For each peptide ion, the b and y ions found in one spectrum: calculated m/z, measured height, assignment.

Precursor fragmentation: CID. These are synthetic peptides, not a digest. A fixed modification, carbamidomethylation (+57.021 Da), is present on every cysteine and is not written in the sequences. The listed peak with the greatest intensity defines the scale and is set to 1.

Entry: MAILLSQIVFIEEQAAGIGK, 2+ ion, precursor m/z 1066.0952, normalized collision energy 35
1162.610|1.000 [y11]
902.458|0.840 [y9]
1261.679|0.760 [y12]
1929.106|0.570 [y18]
1015.542|0.460 [y10]
1928.056|0.460 [b18]
969.580|0.430 [b9]
1229.733|0.430 [b11]
870.512|0.370 [b8]
1116.649|0.370 [b10]
773.415|0.290 [y8]
1374.763|0.230 [y13]
1757.951|0.230 [b16]
1589.853|0.210 [y15]
1358.775|0.190 [b12]
374.240|0.170 [y4]
757.428|0.150 [b7]
1686.913|0.150 [b15]
516.314|0.130 [y6]
1816.021|0.120 [y17]
644.373|0.110 [y7]
1502.821|0.110 [y14]
445.277|0.100 [y5]
1615.876|0.100 [b14]
542.337|0.090 [b5]
1487.818|0.080 [b13]
1814.972|0.080 [b17]
908.514|0.070 [y17^2+]
965.056|0.070 [y18^2+]
1702.937|0.060 [y16]
429.253|0.040 [b4]
1985.078|0.030 [b19]
317.218|0.020 [y3]
629.369|0.020 [b6]
631.343|0.020 [y12^2+]
1000.575|0.020 [y19^2+]
316.169|0.010 [b3]
851.972|0.010 [y16^2+]

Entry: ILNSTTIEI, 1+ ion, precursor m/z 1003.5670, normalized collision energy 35
872.472|1.000 [b8]
743.430|0.875 [b7]
890.483|0.562 [y8]
630.346|0.312 [b6]
576.324|0.112 [y5]
663.356|0.088 [y6]
529.298|0.075 [b5]
777.399|0.062 [y7]
341.218|0.050 [b3]
428.250|0.038 [b4]
475.276|0.025 [y4]

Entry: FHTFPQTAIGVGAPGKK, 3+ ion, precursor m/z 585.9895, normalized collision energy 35
736.417|1.000 [y15^2+]
713.430|0.580 [y8]
557.341|0.360 [y6]
685.893|0.250 [y14^2+]
285.135|0.220 [b2]
612.359|0.200 [y13^2+]
550.780|0.160 [b10^2+]
563.833|0.160 [y12^2+]
500.319|0.140 [y5]
664.343|0.140 [b13^2+]
429.282|0.130 [y4]
465.727|0.130 [b8^2+]
656.409|0.120 [y7]
826.515|0.110 [y9]
533.251|0.100 [b4]
930.447|0.100 [b8]
413.761|0.090 [y9^2+]
522.269|0.090 [b9^2+]
357.219|0.080 [y8^2+]
758.362|0.060 [b6]
430.208|0.050 [b7^2+]
741.380|0.050 [b15^2+]
805.428|0.050 [b16^2+]
386.182|0.040 [b3]
449.279|0.040 [y10^2+]
600.314|0.030 [b11^2+]
628.825|0.030 [b12^2+]
804.946|0.030 [y16^2+]
897.552|0.030 [y10]
1043.531|0.030 [b9]
1100.552|0.030 [b10]
315.655|0.020 [b5^2+]
328.708|0.020 [y7^2+]
379.685|0.020 [b6^2+]
630.303|0.020 [b5]
712.870|0.020 [b14^2+]
859.410|0.020 [b7]
275.208|0.010 [y2]
279.174|0.010 [y6^2+]

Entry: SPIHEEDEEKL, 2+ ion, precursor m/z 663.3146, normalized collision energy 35
1066.432|1.000 [b9]
1028.453|0.562 [y8]
937.390|0.531 [b8]
597.767|0.500 [b10^2+]
571.272|0.406 [y9^2+]
514.730|0.344 [y8^2+]
619.799|0.312 [y10^2+]
633.309|0.312 [y5]
808.347|0.312 [b7]
891.394|0.250 [y7]
389.239|0.188 [y3]
564.278|0.188 [b5]
762.352|0.188 [y6]
518.282|0.156 [y4]
693.320|0.125 [b6]
260.197|0.094 [y2]
435.235|0.094 [b4]
533.720|0.094 [b9^2+]
1141.537|0.094 [y9]
404.677|0.062 [b7^2+]
298.176|0.031 [b3]
347.164|0.031 [b6^2+]
1194.527|0.031 [b10]

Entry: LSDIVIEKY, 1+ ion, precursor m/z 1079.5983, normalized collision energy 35
528.303|1.000 [b5]
770.429|0.740 [b7]
641.387|0.570 [b6]
764.455|0.470 [y6]
552.303|0.440 [y4]
898.524|0.350 [b8]
429.234|0.260 [b4]
439.219|0.200 [y3]
651.371|0.190 [y5]
316.150|0.150 [b3]
879.482|0.150 [y7]
310.176|0.060 [y2]
966.514|0.030 [y8]

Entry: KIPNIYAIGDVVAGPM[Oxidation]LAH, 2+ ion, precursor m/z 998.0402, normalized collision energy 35
1840.004|1.000 [b18]
1082.530|0.810 [y11]
877.451|0.722 [y17^2+]
712.345|0.583 [y7]
641.308|0.544 [y6]
970.572|0.443 [b9]
910.482|0.405 [y9]
1753.894|0.405 [y17]
913.551|0.380 [b8]
811.413|0.354 [y8]
1354.773|0.354 [b13]
1429.714|0.329 [y14]
1195.614|0.316 [y12]
1266.651|0.291 [y13]
933.993|0.266 [y18^2+]
1283.736|0.253 [b12]
1085.599|0.215 [b10]
1184.667|0.215 [b11]
541.769|0.190 [y11^2+]
920.505|0.190 [b18^2+]
729.429|0.165 [b6]
1025.508|0.152 [y10]
584.286|0.139 [y5]
642.372|0.114 [b12^2+]
800.466|0.114 [b7]
543.303|0.101 [b10^2+]
884.987|0.089 [b17^2+]
1411.794|0.089 [b14]
828.924|0.076 [y16^2+]
1542.798|0.063 [y15]
566.366|0.051 [b5]
677.890|0.051 [b13^2+]
754.927|0.038 [b15^2+]
771.903|0.038 [y15^2+]
1656.841|0.038 [y16]
1768.967|0.038 [b17]
340.198|0.025 [y3]
487.233|0.025 [y4]
633.829|0.025 [y13^2+]
706.401|0.025 [b14^2+]
1508.847|0.025 [b15]
453.282|0.013 [b4]
598.311|0.013 [y12^2+]